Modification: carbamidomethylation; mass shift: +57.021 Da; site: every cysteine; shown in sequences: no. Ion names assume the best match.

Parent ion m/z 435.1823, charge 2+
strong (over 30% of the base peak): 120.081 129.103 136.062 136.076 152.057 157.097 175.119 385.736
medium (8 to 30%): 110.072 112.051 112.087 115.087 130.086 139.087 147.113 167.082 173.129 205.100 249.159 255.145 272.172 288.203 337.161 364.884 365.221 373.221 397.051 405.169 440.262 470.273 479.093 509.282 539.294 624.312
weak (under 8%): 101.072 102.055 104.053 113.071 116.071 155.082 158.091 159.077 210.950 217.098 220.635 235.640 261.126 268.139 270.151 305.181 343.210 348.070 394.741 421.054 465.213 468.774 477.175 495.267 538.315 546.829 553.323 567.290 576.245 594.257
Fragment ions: y1 +R = 175.119 | y2 +P = 272.172 | y3 +A = 343.210 | y4 +P = 440.262 | y4++ = 220.635 | y1-NH3 = 158.091 | y2-NH3 = 255.145 | y5-H3PO4 = 509.282 | y6-H3PO4 = 624.312 | immonium R-NH3 = 112.087 | immonium F = 120.081
Peptide: FDS(+79.97)PAPR, confident, 99%
Intensity explained: 23%; Measured neutral mass: 868.350 Da; Order not fixed by the main ion series: F1-S3

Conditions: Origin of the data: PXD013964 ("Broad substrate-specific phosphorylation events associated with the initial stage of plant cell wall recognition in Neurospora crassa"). Source organism: Neurospora crassa. Conditions of this sample: strain: FGSC 2489; genotype: wild type; medium: Vogel's salts, pre-grown on 2% sucrose; treatment: D-xylose; dose: 2 mM; time: 2 minute; extract: IMAC phosphopeptide enrichment. Spectrometer: Q Exactive.